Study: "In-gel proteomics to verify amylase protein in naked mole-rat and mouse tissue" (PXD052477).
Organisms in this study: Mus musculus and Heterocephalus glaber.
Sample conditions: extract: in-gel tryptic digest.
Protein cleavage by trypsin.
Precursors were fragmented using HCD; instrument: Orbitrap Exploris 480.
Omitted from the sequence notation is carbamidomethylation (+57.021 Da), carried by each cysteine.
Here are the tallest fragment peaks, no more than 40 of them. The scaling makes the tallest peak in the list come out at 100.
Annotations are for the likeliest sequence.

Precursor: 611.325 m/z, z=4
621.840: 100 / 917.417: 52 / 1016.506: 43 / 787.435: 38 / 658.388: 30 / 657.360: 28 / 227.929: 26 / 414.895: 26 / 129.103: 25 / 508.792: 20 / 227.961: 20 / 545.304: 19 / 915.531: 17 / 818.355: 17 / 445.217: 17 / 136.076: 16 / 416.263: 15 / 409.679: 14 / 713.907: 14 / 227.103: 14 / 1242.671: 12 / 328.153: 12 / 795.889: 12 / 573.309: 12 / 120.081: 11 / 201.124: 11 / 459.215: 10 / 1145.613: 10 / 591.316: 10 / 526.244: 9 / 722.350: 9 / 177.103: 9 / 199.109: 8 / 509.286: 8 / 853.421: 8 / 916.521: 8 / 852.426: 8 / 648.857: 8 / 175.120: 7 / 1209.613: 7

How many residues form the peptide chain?
Residue count: 21.

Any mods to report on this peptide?
Yes, it has oxidation on M2.

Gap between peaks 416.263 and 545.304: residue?
Gap 129.041: glutamate (E), residue mass 129.043.

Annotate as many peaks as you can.
y(1)+ +R 175.120
y(4)+ +AVA 416.263
y(5)+ +E 545.304
y(6)+ +L 658.388
y(7)+ +E 787.435
y(8)+ +K 915.531
y(9)++ +T 508.792
y(10)+ +E 1145.613
y(10)++ 573.309
y(11)+ +P 1242.671
y(11)++ 621.840
y(11)+++ 414.895
y(12)++ +A 657.360
y(13)++ +L 713.907
y(14)+++ +V 509.286
b(4)+ 526.244
b(6)+ +YE 818.355
b(6)++ 409.679
b(7)+ +V 917.417
b(7)++ 459.215
b(8)+ +V 1016.506
b(7)-CH4SO+ 853.421
internal-PE-CO 199.109
internal-PE 227.103
internal-PET 328.153
Imm-Y 136.076

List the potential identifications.
1) LM(ox)QHYEVVLAPETKELEAVAR (99%)

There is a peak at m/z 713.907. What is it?
The identity of the m/z 713.907 peak is y(13)++: the last 13 residues (LAPETKELEAVAR), charge 2+.

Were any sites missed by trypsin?
The enzyme failed to cut after K14, giving a count of 1.

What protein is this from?
Sterol 26-hydroxylase, mitochondrial (CYP27A1, A0A0P6J7U6, Heterocephalus glaber), residues 497 to 517; it is shared, with other genes numbering 1.

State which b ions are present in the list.
b4, b6, b7 and b8.